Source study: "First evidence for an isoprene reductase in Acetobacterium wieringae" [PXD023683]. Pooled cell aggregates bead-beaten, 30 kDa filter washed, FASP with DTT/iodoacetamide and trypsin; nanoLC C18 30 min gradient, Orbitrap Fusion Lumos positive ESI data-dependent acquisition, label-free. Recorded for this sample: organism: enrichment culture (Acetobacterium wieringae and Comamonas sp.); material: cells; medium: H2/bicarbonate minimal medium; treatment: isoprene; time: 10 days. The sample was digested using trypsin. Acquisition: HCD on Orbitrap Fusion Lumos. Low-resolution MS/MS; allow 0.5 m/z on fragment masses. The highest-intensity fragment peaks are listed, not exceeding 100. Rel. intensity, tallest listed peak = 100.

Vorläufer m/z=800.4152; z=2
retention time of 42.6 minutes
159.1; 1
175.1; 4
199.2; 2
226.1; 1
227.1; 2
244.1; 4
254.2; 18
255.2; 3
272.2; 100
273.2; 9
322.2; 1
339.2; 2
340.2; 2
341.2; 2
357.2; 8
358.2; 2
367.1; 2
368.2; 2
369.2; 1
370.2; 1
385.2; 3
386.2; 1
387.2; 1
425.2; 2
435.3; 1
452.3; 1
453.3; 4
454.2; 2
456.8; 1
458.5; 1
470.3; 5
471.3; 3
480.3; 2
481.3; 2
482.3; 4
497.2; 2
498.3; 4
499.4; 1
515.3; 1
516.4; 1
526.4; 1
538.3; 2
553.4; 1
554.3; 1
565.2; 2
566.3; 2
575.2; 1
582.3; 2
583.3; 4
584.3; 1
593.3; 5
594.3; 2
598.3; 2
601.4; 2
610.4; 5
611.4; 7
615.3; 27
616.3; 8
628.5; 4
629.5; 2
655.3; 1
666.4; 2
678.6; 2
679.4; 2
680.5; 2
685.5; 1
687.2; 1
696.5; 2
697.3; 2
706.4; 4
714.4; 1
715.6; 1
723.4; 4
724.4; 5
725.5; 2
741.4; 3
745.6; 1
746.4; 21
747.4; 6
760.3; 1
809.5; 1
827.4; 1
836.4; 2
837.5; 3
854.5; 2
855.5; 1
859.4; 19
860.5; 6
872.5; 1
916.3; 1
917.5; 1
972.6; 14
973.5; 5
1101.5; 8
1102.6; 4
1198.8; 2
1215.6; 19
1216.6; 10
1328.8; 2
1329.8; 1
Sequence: GTLINELLMPMDPR
Conf.: high
Not ruled out: none in contention
Modifications: none
Elemental formula: C69H118N18O21S2
Monoisotopic mass: 1598.8160 Da
Precursor error: -0.1 ppm
Bond coverage: 7 of 13
Measured neutral mass: 1598.816 Da
Residues whose order the peaks leave open: G1-I4, P10-P13
Peak annotations: [(175.1, "y1"), (244.1, "a3"), (254.2, "b3-H2O or y2-H2O"), (272.2, "y2 or b3"), (357.2, "a4"), (385.2, "b4"), (482.3, "b5-NH3"), (598.3, "y5-NH3"), (610.4, "b6-H2O"), (611.4, "b6-NH3"), (615.3, "y5"), (616.3, "y5 iso1"), (628.5, "b6"), (629.5, "b6 iso1"), (723.4, "b7-H2O"), (724.4, "b7-NH3"), (725.5, "b7-NH3 iso1"), (741.4, "b7"), (746.4, "y6"), (747.4, "y6 iso1"), (837.5, "b8-NH3"), (854.5, "b8"), (855.5, "b8 iso1"), (859.4, "y7"), (860.5, "y7 iso1"), (972.6, "y8"), (973.5, "y8 iso1"), (1101.5, "y9"), (1102.6, "y9 iso1"), (1215.6, "y10"), (1216.6, "y10 iso1")]